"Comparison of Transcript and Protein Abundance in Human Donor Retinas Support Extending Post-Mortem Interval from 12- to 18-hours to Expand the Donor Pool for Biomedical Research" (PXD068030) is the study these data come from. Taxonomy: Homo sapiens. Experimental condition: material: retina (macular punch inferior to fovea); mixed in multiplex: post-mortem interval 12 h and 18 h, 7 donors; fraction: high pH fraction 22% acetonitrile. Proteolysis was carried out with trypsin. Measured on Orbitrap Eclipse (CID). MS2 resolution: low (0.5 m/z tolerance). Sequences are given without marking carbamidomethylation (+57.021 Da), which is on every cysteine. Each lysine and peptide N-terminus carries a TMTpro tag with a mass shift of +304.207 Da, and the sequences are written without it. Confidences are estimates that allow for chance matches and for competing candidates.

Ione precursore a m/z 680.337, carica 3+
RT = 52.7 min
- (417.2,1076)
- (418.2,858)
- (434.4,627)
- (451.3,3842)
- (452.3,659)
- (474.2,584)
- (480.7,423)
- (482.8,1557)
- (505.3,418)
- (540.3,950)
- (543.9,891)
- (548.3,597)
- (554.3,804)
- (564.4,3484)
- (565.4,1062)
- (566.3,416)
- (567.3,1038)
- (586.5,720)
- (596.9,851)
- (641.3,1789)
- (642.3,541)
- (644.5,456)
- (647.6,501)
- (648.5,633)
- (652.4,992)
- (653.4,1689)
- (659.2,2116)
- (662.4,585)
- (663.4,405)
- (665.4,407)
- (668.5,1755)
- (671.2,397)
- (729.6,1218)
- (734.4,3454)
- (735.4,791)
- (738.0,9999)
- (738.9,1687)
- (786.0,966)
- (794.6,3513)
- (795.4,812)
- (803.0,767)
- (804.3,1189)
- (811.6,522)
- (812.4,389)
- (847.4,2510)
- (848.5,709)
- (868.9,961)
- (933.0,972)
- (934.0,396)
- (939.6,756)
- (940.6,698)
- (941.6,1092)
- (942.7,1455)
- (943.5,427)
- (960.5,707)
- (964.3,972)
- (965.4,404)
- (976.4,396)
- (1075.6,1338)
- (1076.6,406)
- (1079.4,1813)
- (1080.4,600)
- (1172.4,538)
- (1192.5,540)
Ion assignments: 417.2 y3 +NQR, 554.3 y4 +H, 641.3 y5 +S, 804.3 y6 +Y, 964.3 y7 +C, 482.8 y7^2+, 1079.4 y8 +D, 540.3 y8^2+, 1192.5 y9 +L, 596.9 y9^2+, 653.4 y10^2+ +L, 505.3 b2 +IS, 734.4 b4 +ND, 847.4 b5 +L, 960.5 b6 +L, 1075.6 b7 +D, 868.9 b12^2+, 933.0 b13^2+ +Q, 642.3 y5 iso1, 735.4 b4 iso1, 848.5 b5 iso1, 965.4 y7 iso1, 1076.6 b7 iso1, 1080.4 y8 iso1
Call: ISNDLLDCYSHNQR
Confidence: 99%
Mods: only the fixed ones; Monoisotopic mass: 2037.9863 Da; Matched intensity: 36%; Cleavages seen: 11 of 13; Source protein: LisH domain-containing protein ARMC9 (ARMC9, Q7Z3E5); Protein positions: 361-374; Observed mass: 2037.989 Da